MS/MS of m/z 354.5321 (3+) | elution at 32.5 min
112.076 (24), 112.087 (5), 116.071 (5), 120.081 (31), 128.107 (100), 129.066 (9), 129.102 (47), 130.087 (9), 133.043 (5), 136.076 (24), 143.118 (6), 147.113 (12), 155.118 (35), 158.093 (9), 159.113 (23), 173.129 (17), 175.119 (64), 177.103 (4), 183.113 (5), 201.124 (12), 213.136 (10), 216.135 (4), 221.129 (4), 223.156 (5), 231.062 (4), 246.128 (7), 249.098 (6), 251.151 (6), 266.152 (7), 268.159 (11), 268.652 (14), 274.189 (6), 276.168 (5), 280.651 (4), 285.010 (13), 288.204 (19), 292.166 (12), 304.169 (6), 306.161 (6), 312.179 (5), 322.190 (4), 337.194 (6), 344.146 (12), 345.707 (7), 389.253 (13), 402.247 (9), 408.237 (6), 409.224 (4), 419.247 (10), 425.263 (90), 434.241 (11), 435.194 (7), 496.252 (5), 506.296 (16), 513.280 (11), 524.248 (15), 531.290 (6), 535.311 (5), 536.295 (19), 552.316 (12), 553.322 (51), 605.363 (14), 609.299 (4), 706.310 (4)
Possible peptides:
* KFTGPEQVR | 90%
PTMs: none | Mass error: +7.5 ppm | Bonds covered: 6 of 8 | Observed mass: 1060.574 Da
Annotation:
112.076 24 ?
112.087 5 R-NH3 immonium
116.071 5 ?
120.081 31 F immonium
128.107 100 ?
129.066 9 ?
129.102 47 ?
130.087 9 ?
133.043 5 ?
136.076 24 ?
143.118 6 ?
147.113 12 ?
155.118 35 ?
158.093 9 y1-NH3
159.113 23 ?
173.129 17 ?
175.119 64 y1
177.103 4 ?
183.113 5 ?
201.124 12 ?
213.136 10 ?
216.135 4 ?
221.129 4 ?
223.156 5 ?
231.062 4 ?
246.128 7 ?
249.098 6 ?
251.151 6 ?
266.152 7 b5²⁺
268.159 11 ?
268.652 14 ?
274.189 6 y2
276.168 5 b2
280.651 4 ?
285.010 13 ?
288.204 19 ?
292.166 12 ?
304.169 6 ?
306.161 6 y5-NH3²⁺
312.179 5 ?
322.190 4 ?
337.194 6 ?
344.146 12 ?
345.707 7 ?
389.253 13 ?
402.247 9 y3
408.237 6 ?
409.224 4 ?
419.247 10 ?
425.263 90 ?
434.241 11 b4
435.194 7 ?
496.252 5 ?
506.296 16 ?
513.280 11 b5-H2O
524.248 15 ?
531.290 6 b5
535.311 5 ?
536.295 19 ?
552.316 12 ?
553.322 51 ?
605.363 14 ?
609.299 4 ?
706.310 4 ?

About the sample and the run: Organism of origin: Bombyx mori. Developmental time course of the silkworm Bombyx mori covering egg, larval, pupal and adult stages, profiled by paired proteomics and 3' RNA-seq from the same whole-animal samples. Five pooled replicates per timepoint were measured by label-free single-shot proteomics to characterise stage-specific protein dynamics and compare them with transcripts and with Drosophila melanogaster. The sample: material: whole animal; time: pupa, day 3 post-pupation; stage: pupa. The proteins had been digested by trypsin. Instrument: Orbitrap Exploris 480; fragmentation: HCD.